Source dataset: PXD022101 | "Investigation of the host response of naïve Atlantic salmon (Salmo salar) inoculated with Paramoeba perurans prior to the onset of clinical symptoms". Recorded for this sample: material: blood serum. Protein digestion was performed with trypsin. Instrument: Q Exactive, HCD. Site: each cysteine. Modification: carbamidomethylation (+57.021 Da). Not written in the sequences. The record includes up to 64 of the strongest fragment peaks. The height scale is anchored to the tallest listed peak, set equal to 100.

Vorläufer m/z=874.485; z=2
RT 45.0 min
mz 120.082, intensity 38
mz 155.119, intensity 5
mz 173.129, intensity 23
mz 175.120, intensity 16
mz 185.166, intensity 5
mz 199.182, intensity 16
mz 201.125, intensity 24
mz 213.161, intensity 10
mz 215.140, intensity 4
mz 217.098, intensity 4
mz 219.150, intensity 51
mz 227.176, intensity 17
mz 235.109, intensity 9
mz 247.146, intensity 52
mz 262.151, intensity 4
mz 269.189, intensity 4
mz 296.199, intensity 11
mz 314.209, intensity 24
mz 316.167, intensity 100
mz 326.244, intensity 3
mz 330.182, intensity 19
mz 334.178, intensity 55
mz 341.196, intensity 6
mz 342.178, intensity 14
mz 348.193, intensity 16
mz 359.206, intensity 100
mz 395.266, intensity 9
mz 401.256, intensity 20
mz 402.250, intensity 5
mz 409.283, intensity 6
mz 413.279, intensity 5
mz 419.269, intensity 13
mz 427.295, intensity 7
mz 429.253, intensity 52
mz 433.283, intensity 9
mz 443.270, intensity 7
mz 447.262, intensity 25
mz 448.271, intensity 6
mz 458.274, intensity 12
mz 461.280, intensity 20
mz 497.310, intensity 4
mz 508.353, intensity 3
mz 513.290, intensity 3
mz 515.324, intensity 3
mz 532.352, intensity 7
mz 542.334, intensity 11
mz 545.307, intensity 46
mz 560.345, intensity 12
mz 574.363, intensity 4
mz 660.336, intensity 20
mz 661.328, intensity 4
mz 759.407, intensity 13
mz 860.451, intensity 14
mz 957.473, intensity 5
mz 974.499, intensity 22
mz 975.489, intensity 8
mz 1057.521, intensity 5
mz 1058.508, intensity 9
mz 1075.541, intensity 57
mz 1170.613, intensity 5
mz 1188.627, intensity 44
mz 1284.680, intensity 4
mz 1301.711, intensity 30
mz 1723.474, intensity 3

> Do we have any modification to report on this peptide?
Nope.

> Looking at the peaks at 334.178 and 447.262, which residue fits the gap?
The gap equals 113.084 and corresponds to leucine or isoleucine (L/I), which has a residue mass of 113.084.

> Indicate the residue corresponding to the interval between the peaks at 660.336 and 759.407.
Observed difference: 99.071. Matching residue: valine (V). Residue mass: 99.068.

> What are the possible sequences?
#1 VFSIIITNTVDSVPSR | 0.99

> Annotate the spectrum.
120.082 is F immonium | 173.129 is internal SI-CO | 175.120 is y1 | 199.182 is internal II-CO | 201.125 is internal SI | 215.140 is internal IT | 217.098 is internal FS-H2O | 219.150 is a2 | 227.176 is internal II | 235.109 is internal FS | 247.146 is b2 | 262.151 is y2 | 296.199 is internal SII-H2O | 314.209 is internal SII | 316.167 is b3-H2O | 330.182 is internal FSI-H2O | 334.178 is b3 | 341.196 is y3-H2O | 342.178 is y3-NH3 | 348.193 is internal FSI | 359.206 is y3 | 419.269 is a4 | 427.295 is internal SIII | 429.253 is b4-H2O | 447.262 is b4 | 458.274 is y4 | 461.280 is internal FSII | 532.352 is a5 | 542.334 is b5-H2O | 545.307 is y5 | 560.345 is b5 | 660.336 is y6 | 759.407 is y7 | 860.451 is y8 | 957.473 is y9-NH3 | 974.499 is y9 | 1058.508 is y10-NH3 | 1075.541 is y10 | 1170.613 is y11-H2O | 1188.627 is y11 | 1284.680 is y12-NH3 | 1301.711 is y12

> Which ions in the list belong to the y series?
y1, y2, y3, y4, y5, y6, y7, y8, y9, y10, y11 and y12.

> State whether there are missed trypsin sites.
Missed sites: 0.